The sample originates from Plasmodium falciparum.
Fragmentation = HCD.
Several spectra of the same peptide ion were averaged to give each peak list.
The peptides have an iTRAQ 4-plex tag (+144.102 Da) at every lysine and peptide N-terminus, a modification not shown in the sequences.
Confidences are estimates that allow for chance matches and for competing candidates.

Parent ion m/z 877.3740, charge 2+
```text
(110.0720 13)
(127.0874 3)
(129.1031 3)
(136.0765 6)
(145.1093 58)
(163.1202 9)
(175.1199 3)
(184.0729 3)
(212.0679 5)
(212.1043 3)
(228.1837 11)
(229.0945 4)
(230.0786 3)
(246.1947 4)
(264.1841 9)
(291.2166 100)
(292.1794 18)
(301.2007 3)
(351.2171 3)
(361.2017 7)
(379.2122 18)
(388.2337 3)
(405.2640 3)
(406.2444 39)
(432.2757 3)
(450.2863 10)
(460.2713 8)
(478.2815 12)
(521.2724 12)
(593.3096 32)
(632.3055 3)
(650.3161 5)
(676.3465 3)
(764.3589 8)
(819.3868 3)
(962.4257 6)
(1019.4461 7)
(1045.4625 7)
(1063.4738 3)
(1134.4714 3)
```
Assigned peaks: whole tag 145.1093; a(1) 264.1841; y(1) 291.2166; b(1) 292.1794; a(2) 351.2171; b(2)-H2O 361.2017; b(2) 379.2122; y(2)-H2O 388.2337; y(2) 406.2444; a(3) 450.2863; b(3)-H2O 460.2713; b(3) 478.2815; y(3) 521.2724; b(4) 593.3096; y(4)-H2O 632.3055; y(4) 650.3161; b(5)-H2O 676.3465; y(5) 764.3589; y(7)-H3PO4 962.4257; y(8)-H3PO4 1063.4738
Shortlist: {"FSVDTS[Phospho]ENEDDK": "medium, 75%", "FSVDT[Phospho]SENEDDK": "very low, 20%"}
The site of the modification is ambiguous.